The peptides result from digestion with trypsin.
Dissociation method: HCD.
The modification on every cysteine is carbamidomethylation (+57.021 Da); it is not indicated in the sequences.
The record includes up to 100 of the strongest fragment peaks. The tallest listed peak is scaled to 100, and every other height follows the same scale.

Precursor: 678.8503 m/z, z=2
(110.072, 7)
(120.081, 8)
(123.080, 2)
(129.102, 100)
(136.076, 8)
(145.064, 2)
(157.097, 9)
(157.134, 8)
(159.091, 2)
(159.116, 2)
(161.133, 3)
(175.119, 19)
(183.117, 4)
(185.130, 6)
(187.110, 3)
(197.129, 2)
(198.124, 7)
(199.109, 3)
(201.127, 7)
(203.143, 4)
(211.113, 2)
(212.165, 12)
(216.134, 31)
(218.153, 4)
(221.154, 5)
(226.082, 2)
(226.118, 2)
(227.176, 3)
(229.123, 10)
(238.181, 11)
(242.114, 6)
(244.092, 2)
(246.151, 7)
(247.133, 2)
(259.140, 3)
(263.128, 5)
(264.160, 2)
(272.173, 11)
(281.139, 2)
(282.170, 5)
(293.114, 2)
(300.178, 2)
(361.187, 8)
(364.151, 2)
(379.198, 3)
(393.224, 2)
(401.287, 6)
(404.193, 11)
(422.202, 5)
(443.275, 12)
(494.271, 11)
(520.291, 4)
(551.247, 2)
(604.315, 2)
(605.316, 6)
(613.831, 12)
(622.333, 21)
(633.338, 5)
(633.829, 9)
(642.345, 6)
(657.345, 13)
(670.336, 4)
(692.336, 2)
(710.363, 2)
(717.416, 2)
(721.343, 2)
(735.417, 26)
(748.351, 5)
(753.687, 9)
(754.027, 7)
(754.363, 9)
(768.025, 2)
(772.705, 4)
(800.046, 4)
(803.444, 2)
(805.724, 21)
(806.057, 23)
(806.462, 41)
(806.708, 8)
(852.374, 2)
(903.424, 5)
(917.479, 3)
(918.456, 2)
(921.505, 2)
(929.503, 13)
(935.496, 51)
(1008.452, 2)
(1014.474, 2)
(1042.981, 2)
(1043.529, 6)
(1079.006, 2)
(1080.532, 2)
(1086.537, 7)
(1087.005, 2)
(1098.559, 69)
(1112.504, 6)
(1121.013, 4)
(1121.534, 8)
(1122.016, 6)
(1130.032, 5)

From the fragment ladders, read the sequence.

For the precursor at m/z 678.8503 in charge state 2+, the neutral mass is 1355.686 Da.

y series, read from the C-terminus, starting from water plus a proton (19.018):
y1 175.119: +156.101 = R
y3 393.224: +218.105 = a mass that would fit A + F
y4 494.271: +101.047 = T
y5 622.333: +128.062 = Q
y6 735.417: +113.084 = L/I
y8 935.496: +200.079 = a mass that would fit A + E
y9 1098.559: +163.063 = Y
Last y ion to whole peptide (MH+): 258.13 = an open gap

b series, N-terminal residue first, counted from a proton (1.007):
b ion 259.140: +258.133 = an open gap
b ion 422.202: +163.062 = Y
b ion 551.247: +129.045 = E

Across the two ladders, b 551.247 to the complement of y 735.417: 71.04 = A

Combined: [258.133]YEALQT[218.105]R. These steps give only the mass of each gap. Leu and Ile weigh the same, so both are written L.

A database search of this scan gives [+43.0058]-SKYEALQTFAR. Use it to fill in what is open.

[+43.0058]-SK accounts for the 258.133 gap (calc. 258.133).
FA accounts for the 218.105 gap (calc. 218.106).
Whole peptide: calculated 1355.683 Da, measured 1355.686.

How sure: almost certain
Peak identities:
- 120.08: imm F
- 136.08: imm Y
- 175.12: y1
- 242.11: b2-NH3
- 259.14: b2
- 364.15: int YEA
- 393.22: y3
- 404.19: b3-H2O
- 422.20: b3
- 494.27: y4
- 551.25: b4
- 604.32: y5-H2O
- 605.32: y10-NH3^2
- 613.83: y10^2
- 622.33: y5
- 670.34: prec-NH3^2
- 735.42: y6
- 917.48: y8-H2O
- 935.50: y8
- 1098.56: y9